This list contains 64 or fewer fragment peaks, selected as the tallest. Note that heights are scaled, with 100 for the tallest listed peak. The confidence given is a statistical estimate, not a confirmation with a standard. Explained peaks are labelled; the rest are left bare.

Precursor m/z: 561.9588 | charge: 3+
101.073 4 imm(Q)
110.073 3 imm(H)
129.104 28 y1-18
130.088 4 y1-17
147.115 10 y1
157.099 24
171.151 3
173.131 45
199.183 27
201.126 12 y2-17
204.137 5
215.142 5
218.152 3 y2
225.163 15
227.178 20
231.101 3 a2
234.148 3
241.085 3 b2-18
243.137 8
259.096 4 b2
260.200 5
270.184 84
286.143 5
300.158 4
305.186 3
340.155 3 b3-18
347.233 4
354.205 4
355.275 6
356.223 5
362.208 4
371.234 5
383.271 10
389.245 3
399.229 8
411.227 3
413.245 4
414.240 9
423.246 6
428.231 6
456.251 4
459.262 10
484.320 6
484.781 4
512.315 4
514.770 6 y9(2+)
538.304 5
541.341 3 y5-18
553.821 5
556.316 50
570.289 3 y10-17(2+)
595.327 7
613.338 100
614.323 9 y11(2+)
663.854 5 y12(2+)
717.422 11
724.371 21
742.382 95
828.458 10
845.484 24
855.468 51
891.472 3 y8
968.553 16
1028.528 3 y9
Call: EEVVAQHNMSLDLAK
Assignment confidence: 0.90
Alternative assignments: none
PTMs: none | Mass error: +14.7 ppm | Intensity explained: 13% | Bonds covered: 7 of 14 | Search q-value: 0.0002 | Order not fixed by the main ion series: A5-Q6, N8-L13
Another precursor seems to contribute: GVLLEGPPGTGK/2 at m/z 562.83, with 157.10 b2; 204.14 y2; 270.18 b3; 305.19 y3; 362.21 y4; 383.27 b4; 459.26 y5; 512.32 b5; 556.32 y6; 613.34 y7; 742.38 y8; 855.47 y9; 968.55 y10

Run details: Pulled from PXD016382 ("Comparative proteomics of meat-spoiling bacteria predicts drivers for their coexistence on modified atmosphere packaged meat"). Sample conditions: material: bacterial cells; medium: meat simulation medium; time: exponential growth phase. The peptides come from proteins digested with trypsin. The instrument was Q Exactive HF-X, and the fragmentation method was HCD.